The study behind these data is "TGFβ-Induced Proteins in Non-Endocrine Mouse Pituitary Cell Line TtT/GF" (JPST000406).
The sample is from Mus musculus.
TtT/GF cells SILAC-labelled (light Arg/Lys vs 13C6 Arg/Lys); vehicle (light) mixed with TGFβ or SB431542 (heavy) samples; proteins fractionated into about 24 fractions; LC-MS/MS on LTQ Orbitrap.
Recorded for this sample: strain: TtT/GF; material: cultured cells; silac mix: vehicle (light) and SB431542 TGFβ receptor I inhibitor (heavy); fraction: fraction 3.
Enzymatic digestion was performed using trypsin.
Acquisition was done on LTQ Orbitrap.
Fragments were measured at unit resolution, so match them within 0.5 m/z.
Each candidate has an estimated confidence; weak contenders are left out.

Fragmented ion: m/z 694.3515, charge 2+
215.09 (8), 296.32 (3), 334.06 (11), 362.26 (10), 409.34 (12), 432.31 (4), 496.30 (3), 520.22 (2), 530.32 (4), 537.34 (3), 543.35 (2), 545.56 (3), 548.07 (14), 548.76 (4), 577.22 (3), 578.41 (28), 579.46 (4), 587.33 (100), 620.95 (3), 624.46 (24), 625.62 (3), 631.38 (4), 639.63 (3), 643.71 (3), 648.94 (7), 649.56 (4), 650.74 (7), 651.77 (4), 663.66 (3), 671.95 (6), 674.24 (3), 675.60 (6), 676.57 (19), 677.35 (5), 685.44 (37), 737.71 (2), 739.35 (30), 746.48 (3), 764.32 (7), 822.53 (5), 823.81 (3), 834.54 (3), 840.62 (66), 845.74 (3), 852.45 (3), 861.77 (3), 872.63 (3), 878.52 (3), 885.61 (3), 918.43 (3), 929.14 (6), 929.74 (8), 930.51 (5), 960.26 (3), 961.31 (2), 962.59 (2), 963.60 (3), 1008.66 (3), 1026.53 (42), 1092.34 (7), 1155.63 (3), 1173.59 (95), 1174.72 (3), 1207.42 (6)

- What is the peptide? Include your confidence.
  {"TIFWTDSQLDR(+6)": "99%"}

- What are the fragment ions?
  296.32 y2+ | 409.34 y3+ | 537.34 y4+ | 624.46 y5+ | 739.35 y6+ | 840.62 y7+ | 1026.53 y8+ | 1173.59 y9+ | 587.33 y9++ | 215.09 b2+ | 362.26 b3+ | 548.07 b4+ | 764.32 b6+ | 1207.42 b10+ | 822.53 y7-H2O+ | 1155.63 y9-H2O+ | 578.41 y9-H2O++ | 530.32 b4-H2O+ | 631.38 b5-H2O+ | 746.48 b6-H2O+ | 334.06 a3+ | 685.44 precursor-H2O++ | 625.62 y5+ 13C | 1174.72 y9+ 13C